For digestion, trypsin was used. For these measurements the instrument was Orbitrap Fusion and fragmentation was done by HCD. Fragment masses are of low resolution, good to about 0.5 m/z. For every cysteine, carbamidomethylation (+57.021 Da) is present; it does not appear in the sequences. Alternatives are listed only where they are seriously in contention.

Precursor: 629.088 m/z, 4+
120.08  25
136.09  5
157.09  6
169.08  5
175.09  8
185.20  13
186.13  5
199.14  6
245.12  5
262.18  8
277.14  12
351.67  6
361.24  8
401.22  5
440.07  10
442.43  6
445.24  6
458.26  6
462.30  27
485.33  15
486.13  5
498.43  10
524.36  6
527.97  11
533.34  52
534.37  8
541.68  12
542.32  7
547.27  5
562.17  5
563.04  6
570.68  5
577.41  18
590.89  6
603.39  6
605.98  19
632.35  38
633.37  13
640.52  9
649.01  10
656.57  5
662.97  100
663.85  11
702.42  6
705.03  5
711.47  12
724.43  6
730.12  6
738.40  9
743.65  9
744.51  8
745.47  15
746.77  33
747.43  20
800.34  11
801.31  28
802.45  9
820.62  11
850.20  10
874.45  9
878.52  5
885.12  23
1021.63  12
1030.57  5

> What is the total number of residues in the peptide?
Peptide length = 24 residues.

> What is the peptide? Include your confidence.
1) IAHDQHVPAIAGNPAFELVATVSR, probability 99%

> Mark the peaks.
b13++	662.97
y5+	533.34
y6+	632.35
b15++	746.77
y4+	462.30
imm F	120.08
b17++	885.12
b12++	605.98
b11++	577.41
y7+	745.47
b9++	485.33
y6+ isotope	633.37
b2+	185.20
y9+	1021.63
b14++	711.47
b16++	820.62
b15+++	498.43
y8+	874.45
y5+ isotope	534.37
y2+	262.18
y1+	175.09
y3+	361.24
y4-NH3+	445.24
b6++	351.67
b7++	401.22
y2-NH3+	245.12

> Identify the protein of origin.
Gfo/Idh/MocA family oxidoreductase (N4G62_11070, A0ABU5LRK0, Sphingomonas sanguinis), residues 15 to 38 (not unique: other genes encoding it, 1).

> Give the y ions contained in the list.
y1, y2, y3, y4, y5, y6, y7, y8 and y9.

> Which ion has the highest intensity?
The peak at m/z 662.97 is b13++: the first 13 residues (IAHDQHVPAIAGN), charge 2+.